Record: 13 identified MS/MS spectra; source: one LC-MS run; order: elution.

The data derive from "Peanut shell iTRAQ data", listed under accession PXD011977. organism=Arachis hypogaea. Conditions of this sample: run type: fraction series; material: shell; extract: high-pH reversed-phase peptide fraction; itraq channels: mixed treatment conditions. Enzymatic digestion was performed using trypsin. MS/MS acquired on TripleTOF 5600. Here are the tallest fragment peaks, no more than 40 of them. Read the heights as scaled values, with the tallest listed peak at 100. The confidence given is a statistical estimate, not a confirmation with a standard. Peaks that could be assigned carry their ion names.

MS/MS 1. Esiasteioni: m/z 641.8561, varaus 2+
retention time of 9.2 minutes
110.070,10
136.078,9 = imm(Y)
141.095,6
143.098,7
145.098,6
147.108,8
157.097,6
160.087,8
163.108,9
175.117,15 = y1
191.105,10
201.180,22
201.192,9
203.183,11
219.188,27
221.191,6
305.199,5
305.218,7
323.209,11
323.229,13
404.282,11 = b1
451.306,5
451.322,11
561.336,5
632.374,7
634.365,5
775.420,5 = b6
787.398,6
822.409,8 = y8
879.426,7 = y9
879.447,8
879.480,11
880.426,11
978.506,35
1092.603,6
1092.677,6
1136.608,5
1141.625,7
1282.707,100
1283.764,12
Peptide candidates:
  [iTRAQ8plex]-VGGEAGYAVR - 0.90

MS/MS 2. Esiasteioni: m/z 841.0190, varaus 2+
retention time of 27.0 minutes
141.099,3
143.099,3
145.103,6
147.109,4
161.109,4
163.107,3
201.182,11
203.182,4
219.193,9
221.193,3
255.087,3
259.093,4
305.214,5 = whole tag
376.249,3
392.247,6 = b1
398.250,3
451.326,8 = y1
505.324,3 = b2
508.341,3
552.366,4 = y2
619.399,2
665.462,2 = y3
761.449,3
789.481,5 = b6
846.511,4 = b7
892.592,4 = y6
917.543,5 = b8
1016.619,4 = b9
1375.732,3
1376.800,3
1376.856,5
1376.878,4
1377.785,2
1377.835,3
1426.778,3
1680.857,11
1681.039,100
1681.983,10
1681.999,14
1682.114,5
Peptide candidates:
  [iTRAQ8plex]-SLGGAVGAVLTK[iTRAQ8plex] - 0.90

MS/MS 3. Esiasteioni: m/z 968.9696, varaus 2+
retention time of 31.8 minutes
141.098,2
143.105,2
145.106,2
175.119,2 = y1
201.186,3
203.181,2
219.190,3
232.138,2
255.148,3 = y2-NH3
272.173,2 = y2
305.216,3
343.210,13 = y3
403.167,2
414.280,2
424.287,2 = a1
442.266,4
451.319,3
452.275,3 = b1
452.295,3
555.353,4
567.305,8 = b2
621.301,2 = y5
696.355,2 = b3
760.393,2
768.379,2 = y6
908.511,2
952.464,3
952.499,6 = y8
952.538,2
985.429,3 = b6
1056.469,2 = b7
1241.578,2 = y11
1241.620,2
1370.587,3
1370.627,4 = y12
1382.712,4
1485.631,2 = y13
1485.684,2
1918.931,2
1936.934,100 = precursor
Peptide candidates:
  [iTRAQ8plex]-FDESSDALFYDAPR - 0.99

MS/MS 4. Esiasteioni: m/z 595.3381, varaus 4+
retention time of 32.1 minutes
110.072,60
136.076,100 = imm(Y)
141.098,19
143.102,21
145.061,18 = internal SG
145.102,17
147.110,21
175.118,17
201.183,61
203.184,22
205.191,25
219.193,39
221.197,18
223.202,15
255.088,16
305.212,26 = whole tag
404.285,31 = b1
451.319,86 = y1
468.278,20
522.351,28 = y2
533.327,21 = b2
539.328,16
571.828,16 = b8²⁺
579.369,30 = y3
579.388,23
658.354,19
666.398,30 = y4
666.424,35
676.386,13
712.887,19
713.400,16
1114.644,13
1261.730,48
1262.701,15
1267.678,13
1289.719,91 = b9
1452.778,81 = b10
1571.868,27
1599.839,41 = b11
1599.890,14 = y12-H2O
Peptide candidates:
  [iTRAQ8plex]-VELDRPGAFYFISGAK[iTRAQ8plex] - 0.99

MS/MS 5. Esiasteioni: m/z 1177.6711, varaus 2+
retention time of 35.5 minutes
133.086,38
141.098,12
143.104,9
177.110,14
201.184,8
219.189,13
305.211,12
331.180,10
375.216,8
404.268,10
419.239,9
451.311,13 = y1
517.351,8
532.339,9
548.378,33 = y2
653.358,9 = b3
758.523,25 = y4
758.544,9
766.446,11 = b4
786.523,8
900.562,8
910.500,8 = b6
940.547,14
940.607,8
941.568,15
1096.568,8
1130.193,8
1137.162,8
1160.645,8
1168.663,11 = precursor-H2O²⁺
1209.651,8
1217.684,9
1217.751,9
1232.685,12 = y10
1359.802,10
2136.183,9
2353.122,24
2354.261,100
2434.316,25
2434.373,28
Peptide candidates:
  [iTRAQ8plex]-NSFIGSVLSGGGSEPLPK[iTRAQ8plex] - 0.90

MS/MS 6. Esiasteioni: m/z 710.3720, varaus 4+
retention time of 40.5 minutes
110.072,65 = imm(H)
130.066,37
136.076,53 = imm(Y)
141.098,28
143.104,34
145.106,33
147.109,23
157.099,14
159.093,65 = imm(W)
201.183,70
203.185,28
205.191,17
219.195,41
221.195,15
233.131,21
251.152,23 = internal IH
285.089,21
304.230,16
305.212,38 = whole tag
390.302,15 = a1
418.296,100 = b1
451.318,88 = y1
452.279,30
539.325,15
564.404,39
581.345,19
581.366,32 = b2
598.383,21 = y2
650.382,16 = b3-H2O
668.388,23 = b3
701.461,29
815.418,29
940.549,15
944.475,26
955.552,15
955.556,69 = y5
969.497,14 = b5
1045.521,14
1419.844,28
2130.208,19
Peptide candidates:
  [iTRAQ8plex]-LYSWDPSSTYIHEPPYFK[iTRAQ8plex] - 0.90

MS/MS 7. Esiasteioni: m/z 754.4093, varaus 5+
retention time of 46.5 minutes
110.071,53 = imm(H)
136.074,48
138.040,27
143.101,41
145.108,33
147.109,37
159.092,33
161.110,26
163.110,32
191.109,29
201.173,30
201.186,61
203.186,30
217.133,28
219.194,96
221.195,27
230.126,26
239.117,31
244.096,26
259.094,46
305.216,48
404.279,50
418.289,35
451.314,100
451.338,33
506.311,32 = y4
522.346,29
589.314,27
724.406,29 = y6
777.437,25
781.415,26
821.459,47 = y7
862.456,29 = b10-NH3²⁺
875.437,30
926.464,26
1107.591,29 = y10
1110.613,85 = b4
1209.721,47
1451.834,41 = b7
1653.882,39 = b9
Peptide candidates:
  [iTRAQ8plex]-K[iTRAQ8plex]EEDVIESDSLIGQGITHTATNPFALAFR - 0.90

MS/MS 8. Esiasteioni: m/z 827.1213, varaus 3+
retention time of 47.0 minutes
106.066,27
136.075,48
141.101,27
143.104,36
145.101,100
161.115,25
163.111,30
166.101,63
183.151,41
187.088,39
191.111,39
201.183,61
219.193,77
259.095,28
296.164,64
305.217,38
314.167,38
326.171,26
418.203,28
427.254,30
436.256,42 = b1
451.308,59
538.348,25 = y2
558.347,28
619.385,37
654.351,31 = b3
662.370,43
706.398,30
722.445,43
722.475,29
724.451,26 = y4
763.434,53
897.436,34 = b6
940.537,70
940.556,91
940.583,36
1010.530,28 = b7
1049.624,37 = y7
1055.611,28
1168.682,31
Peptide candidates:
  [iTRAQ8plex]-MFAADGLSFSVPIDSVSK[iTRAQ8plex] - 0.90

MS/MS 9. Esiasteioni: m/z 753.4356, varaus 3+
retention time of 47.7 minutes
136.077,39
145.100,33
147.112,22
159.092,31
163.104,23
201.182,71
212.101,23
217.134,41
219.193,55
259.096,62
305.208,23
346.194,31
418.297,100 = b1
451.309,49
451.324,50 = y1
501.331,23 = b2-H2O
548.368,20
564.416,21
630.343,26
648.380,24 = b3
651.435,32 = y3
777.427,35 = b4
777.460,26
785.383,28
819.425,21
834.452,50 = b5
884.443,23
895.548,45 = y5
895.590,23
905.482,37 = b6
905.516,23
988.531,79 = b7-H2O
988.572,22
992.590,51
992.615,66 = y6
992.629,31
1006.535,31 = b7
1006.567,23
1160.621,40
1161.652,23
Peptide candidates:
  [iTRAQ8plex]-ITEEGATLFPPFSLK[iTRAQ8plex] - 0.99

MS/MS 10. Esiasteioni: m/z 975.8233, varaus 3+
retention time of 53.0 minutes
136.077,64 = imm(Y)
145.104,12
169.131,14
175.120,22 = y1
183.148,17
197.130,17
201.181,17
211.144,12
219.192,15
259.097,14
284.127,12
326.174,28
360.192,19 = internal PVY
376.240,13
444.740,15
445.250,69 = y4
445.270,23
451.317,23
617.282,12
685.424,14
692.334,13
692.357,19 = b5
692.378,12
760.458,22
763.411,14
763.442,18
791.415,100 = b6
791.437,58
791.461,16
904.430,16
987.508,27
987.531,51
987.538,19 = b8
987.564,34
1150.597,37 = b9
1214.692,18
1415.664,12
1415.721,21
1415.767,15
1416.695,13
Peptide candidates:
  [iTRAQ8plex]-SGEGGVPVYVMMPLDSVTWGNGVNR - 0.90

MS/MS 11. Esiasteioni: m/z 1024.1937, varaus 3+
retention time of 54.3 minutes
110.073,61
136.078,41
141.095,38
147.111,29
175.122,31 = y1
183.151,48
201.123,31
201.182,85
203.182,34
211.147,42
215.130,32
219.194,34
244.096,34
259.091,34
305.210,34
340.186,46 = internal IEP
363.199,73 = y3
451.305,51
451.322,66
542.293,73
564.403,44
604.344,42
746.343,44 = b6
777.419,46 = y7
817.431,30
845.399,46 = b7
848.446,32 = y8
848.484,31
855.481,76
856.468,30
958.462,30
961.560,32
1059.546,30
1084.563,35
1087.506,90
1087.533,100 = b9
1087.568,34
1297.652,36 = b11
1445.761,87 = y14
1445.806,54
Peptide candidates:
  [Acetyl]-MDRPGFVIEPIEAQPTAQSLASLVDSTR - 0.90

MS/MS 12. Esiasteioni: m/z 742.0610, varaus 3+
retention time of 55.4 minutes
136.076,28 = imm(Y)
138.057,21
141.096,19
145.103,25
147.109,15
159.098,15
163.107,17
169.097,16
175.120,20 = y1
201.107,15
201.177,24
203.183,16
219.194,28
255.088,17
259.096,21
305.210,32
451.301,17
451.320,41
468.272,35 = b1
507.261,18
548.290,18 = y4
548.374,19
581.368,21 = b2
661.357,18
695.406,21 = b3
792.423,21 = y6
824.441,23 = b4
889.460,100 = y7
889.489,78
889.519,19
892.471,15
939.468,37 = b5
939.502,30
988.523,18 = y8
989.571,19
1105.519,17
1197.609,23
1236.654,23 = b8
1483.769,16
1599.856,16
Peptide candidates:
  [iTRAQ8plex]-YINEDPSIVPMLEMLR - 0.99

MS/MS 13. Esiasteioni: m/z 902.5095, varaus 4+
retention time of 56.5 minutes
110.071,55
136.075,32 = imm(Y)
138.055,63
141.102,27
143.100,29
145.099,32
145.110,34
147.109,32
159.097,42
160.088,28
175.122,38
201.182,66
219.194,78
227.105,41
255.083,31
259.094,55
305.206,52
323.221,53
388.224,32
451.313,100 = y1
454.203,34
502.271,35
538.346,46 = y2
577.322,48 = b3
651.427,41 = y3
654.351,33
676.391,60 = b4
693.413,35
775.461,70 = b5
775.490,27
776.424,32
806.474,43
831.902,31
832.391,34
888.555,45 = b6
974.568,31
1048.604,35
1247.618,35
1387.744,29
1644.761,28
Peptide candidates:
  [iTRAQ8plex]-GSQVVLAANELPSINDVTYPELVEIISK[iTRAQ8plex] - 0.90